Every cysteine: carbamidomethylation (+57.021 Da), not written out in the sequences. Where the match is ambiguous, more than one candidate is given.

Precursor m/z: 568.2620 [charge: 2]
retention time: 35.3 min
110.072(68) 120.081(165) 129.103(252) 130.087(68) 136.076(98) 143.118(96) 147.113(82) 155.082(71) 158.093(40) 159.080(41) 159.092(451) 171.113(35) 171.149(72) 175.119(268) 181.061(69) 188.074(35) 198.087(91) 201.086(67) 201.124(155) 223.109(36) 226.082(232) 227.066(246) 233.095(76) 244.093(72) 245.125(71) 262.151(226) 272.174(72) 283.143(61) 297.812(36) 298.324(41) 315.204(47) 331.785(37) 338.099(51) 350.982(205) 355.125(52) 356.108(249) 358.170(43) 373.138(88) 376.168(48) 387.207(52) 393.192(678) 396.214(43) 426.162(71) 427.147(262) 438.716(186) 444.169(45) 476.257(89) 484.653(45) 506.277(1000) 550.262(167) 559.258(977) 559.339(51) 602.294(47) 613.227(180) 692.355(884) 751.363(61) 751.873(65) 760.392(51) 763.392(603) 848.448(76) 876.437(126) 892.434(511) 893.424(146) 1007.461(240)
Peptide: QDEAWIMSR (0.99)
Formula: C48H74N14O16S; Precursor mass error: -2.9 ppm; Intensity explained: 70%; Cleavages seen: 8 of 8; Taxon: Homo sapiens; Order not shown by the fragments: none
Fragment matches:
110.072(68)[unassigned] 120.081(165)[unassigned] 129.103(252)[unassigned] 130.087(68)[unassigned] 136.076(98)[unassigned] 143.118(96)[unassigned] 147.113(82)[unassigned] 155.082(71)[unassigned] 158.093(40)[y1-NH3+] 159.080(41)[unassigned] 159.092(451)[W immonium] 171.113(35)[unassigned] 171.149(72)[unassigned] 175.119(268)[y1+] 181.061(69)[unassigned] 188.074(35)[unassigned] 198.087(91)[unassigned] 201.086(67)[internal-EA] 201.124(155)[unassigned] 223.109(36)[unassigned] 226.082(232)[b2-H2O+] 227.066(246)[b2-NH3+] 233.095(76)[unassigned] 244.093(72)[b2+] 245.125(71)[y2-NH3+] 262.151(226)[y2+] 272.174(72)[unassigned] 283.143(61)[unassigned] 297.812(36)[unassigned] 298.324(41)[unassigned] 315.204(47)[unassigned] 331.785(37)[unassigned] 338.099(51)[unassigned] 350.982(205)[unassigned] 355.125(52)[b3-H2O+] 356.108(249)[b3-NH3+] 358.170(43)[unassigned] 373.138(88)[b3+] 376.168(48)[y3-NH3+] 387.207(52)[unassigned] 393.192(678)[y3+] 396.214(43)[unassigned] 426.162(71)[b4-H2O+] 427.147(262)[b4-NH3+] 438.716(186)[unassigned] 444.169(45)[b4+] 476.257(89)[unassigned] 484.653(45)[unassigned] 506.277(1000)[y4+] 550.262(167)[unassigned] 559.258(977)[p-H2O++] 559.339(51)[unassigned] 602.294(47)[unassigned] 613.227(180)[b5-NH3+] 692.355(884)[y5+] 751.363(61)[unassigned] 751.873(65)[unassigned] 760.392(51)[unassigned] 763.392(603)[y6+] 848.448(76)[unassigned] 876.437(126)[unassigned] 892.434(511)[y7+] 893.424(146)[unassigned] 1007.461(240)[y8+]

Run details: The sample was obtained from Homo sapiens. Cleaved with trypsin. Which fragmentation method? HCD.